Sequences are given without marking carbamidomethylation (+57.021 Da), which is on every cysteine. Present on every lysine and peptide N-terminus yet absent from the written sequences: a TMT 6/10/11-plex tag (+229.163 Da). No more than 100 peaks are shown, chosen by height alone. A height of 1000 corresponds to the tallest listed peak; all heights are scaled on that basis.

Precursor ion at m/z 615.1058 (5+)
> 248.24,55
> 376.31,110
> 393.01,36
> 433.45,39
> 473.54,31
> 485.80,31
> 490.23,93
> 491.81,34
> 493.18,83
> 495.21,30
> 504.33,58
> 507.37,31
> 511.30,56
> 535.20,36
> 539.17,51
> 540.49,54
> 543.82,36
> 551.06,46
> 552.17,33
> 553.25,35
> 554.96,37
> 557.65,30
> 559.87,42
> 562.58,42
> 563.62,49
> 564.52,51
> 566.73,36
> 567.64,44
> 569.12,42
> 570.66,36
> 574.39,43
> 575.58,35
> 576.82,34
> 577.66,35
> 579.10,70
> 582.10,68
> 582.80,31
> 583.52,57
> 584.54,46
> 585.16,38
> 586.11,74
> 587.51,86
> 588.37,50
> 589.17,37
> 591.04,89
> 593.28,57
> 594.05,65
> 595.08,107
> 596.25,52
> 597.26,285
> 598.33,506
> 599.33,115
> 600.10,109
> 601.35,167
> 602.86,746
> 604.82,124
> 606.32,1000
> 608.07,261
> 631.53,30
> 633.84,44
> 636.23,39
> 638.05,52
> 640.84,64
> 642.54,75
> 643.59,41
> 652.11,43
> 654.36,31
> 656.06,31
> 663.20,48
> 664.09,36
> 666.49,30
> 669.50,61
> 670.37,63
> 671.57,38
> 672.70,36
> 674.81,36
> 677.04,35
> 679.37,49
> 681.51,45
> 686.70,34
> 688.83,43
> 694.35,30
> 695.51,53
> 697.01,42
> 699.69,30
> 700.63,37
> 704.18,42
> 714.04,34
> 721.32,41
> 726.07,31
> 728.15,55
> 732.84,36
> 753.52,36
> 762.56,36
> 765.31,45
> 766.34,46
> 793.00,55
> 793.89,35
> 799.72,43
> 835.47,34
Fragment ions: none
Peptide call: unassigned
Precursor neutral mass: 3070.493 Da

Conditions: Source species: Homo sapiens. Conditions of this sample: material: cells; health: high grade serous ovarian cancer; extract: acetyl-lysine peptide enrichment (acetylome); multiplexed conditions: cell line pairs (platinum-sensitive and resistant), carboplatin 8 h, 24 h or vehicle, plus bridge channel. Peptides were produced with trypsin as the protease. The spectra come from Orbitrap Fusion, and fragmentation was by CID. Fragment tolerance: 0.5 m/z.